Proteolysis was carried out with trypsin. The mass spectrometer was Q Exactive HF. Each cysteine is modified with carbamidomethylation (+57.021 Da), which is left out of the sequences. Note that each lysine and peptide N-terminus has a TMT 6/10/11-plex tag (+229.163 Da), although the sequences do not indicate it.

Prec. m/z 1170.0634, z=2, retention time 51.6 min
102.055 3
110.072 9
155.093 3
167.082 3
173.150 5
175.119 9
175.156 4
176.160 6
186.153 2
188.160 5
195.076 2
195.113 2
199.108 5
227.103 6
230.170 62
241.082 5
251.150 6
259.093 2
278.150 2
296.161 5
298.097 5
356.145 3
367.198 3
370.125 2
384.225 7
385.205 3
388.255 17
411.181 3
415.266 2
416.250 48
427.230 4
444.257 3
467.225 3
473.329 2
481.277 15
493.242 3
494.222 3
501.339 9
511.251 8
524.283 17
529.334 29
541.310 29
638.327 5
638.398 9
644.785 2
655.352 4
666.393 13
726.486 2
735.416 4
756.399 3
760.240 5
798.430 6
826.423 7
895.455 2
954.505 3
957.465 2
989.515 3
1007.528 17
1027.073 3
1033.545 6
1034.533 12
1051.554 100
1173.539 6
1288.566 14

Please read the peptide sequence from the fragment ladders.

A neutral mass of 2338.112 Da follows from the precursor at m/z 1170.0634 with charge 2+.

y ladder from the C-terminus, baseline water + proton = 19.018:
y1 175.119: +156.101 = R
y 444.257: +269.138 = a gap, not read here
y 541.310: +97.053 = P
y 655.352: +114.042 = N
y 756.399: +101.047 = T
y 954.505: +198.106 = possibly P + T (order not shown)
y 1051.554: +97.049 = P
Whole peptide (MH+) minus the last y ion: 1287.57 = a gap, not read here

b fragments, read from the N-terminus, starting with one proton (1.007):
b1 416.250: +415.243 = W with the terminal +229.16
b2 529.334: +113.084 = L/I
b3 666.393: +137.059 = H
b4 826.423: +160.030 = C(+57.02)
b5 957.465: +131.042 = M
b7 1173.539: +216.074 = possibly D + T, or E + S (order not shown)
b8 1288.566: +115.027 = D

Partial sequence: WLHCM[gap 216.074]DP[gap 198.106]TNP[gap 269.138]R. Any L could be I.

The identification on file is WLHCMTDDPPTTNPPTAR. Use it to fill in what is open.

The gap of 216.074 is TD, calculated 216.075.
The gap of 198.106 is PT, calculated 198.100.
The gap of 269.138 is PTA, calculated 269.138.
Peptide mass: 2338.104 Da (calculated).

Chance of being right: 0.99
Interpreted peaks: 1051.554 is y10, 230.170 is tag ion, 416.250 is b1, 529.334 is b2, 541.310 is y5, 524.283 is y5-NH3, 388.255 is a1, 1288.566 is b8, 666.393 is b3, 1034.533 is y10-NH3, 638.398 is a3, 110.072 is immonium H, 175.119 is y1, 501.339 is a2, 511.251 is int PPTTN, 826.423 is b4, 798.430 is a4, 1033.545 is y10-H2O, 251.150 is int LH, 1173.539 is b7, 298.097 is int HC, 199.108 is int PT, 638.327 is y6-NH3, 296.161 is int PPT, 655.352 is y6, 427.230 is y4-NH3, 411.181 is int LHC, 367.198 is int PPTA, 954.505 is y9, 444.257 is y4, 756.399 is y7, 195.113 is int PP, 278.150 is int PPT-H2O, 957.465 is b5